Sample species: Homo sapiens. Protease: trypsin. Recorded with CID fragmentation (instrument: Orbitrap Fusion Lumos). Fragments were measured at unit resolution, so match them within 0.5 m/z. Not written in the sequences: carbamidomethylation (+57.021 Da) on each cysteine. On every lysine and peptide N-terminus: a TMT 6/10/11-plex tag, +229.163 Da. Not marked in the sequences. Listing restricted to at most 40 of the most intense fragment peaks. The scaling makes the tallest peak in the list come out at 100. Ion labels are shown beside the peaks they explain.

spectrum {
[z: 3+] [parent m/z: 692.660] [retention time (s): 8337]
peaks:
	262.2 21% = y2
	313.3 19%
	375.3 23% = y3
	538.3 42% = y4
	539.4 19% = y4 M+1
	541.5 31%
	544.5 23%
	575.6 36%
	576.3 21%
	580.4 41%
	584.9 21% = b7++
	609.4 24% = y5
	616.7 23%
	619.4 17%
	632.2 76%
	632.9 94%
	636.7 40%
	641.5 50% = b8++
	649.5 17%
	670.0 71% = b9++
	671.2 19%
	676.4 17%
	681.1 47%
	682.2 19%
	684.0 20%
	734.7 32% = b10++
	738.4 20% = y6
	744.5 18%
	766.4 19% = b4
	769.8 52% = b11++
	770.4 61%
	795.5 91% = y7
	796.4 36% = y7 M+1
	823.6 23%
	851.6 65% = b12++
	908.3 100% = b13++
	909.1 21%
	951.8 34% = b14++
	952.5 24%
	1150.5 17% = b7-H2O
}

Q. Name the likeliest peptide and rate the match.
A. DFNCWESLGEAYLSR
Est. probability: 99%

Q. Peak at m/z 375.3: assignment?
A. Ion y3 is the peak at m/z 375.3: the last 3 residues (LSR), charge 1+.

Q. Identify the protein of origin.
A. Superkiller complex protein 3 (SKIC3, Q6PGP7), residues 597 to 611.